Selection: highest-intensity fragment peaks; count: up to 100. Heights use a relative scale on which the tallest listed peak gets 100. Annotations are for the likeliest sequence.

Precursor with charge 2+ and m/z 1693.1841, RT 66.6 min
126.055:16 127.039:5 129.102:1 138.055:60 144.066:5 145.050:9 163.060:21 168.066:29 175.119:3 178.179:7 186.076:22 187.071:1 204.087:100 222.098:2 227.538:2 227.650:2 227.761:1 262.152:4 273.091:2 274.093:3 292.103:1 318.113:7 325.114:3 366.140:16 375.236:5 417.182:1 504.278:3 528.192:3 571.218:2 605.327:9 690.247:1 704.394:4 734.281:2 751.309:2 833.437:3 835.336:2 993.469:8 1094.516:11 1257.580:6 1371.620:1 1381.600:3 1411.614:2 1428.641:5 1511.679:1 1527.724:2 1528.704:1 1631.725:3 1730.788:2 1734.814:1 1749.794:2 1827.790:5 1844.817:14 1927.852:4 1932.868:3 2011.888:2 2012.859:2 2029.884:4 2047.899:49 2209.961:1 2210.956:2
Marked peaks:
  175.119 y1
  262.152 y2
  375.236 y3
  504.278 y4
  605.327 y5
  704.394 y6
  833.437 y7
  993.469 y8
  1094.516 y9
  1257.580 y10
  1371.620 y11
  1428.641 y12
  1527.724 y13
  187.071 b2
  318.113 b3
  417.182 b4
  751.309 b7
  1411.614 y12-NH3
  571.218 b6-NH3
  734.281 b7-NH3
  835.336 b8-NH3
  138.055 HexNAc fragment
  144.066 HexNAc fragment
  168.066 HexNAc-2H2O
  186.076 HexNAc-H2O
  204.087 HexNAc
  366.140 HexHexNAc
  528.192 Hex2HexNAc
  1844.817 Y0
  2047.899 Y1
Match: DAMVGNYTC[Carbamidomethyl]EVTELSR plus an N-glycan near 1541 Da; its composition is open 0.90
Precursor neutral mass: 3384.354 Da

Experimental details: The sample: organism: Mus musculus; material: brain; treatment: hexosaminidase. The peptides come from proteins digested with trypsin. Fragmentation by HCD; spectra measured on Orbitrap Fusion Lumos.